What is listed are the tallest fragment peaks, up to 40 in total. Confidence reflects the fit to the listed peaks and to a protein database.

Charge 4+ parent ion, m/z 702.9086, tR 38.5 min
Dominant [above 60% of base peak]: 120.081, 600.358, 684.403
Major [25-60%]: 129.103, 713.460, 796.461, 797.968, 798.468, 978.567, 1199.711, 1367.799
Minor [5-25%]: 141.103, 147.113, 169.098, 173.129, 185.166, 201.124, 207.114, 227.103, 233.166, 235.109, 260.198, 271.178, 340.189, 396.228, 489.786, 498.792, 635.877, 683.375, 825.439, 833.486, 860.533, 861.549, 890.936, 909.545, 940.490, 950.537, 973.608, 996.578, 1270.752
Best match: VTQKPEIISFAGGLPAPELFPVKEIK - 99%
PTMs: none; Calculated monoisotopic mass: 2807.5837 Da; Error: +7.7 ppm; Matched intensity: 88%; Backbone bonds with an ion: 15 of 25; Organism: Methanococcus maripaludis; Neutral mass: 2807.605 Da
Fragment ions: 147.113 -> y1 +K, 260.198 -> y2 +I, 713.460 -> y6, 860.533 -> y7 +F, 973.608 -> y8 +L, 1199.711 -> y10 +PE, 600.358 -> y10++, 1270.752 -> y11 +A, 635.877 -> y11++, 1367.799 -> y12 +P, 684.403 -> y12++, 797.968 -> y15++ +GGL, 833.486 -> y16++ +A, 950.537 -> y18++ +SF, 201.124 -> b2 +VT, 683.375 -> b6, 796.461 -> b7 +I, 909.545 -> b8 +I, 996.578 -> b9 +S, 498.792 -> b9++, 129.103 -> y1-H2O, 978.567 -> b9-H2O, 489.786 -> b9-H2O++, 173.129 -> a2, 141.103 -> internal-PA-CO, 169.098 -> internal-PA, 207.114 -> internal-SF-CO, 227.103 -> internal-PE, 235.109 -> internal-SF, 340.189 -> internal-PEI, 120.081 -> Imm-F, 798.468 -> y15++ M+1

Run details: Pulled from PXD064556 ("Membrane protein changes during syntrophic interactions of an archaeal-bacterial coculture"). Species listed for the study: Nitratidesulfovibrio vulgaris str. Hildenborough and Methanococcus maripaludis S2. Recorded for this sample: material: whole cells; medium: CCMA medium, anaerobic, 37 °C; time: stationary phase. The sample was digested using trypsin. Instrument used: Orbitrap Exploris 480. Fragmentation used: HCD.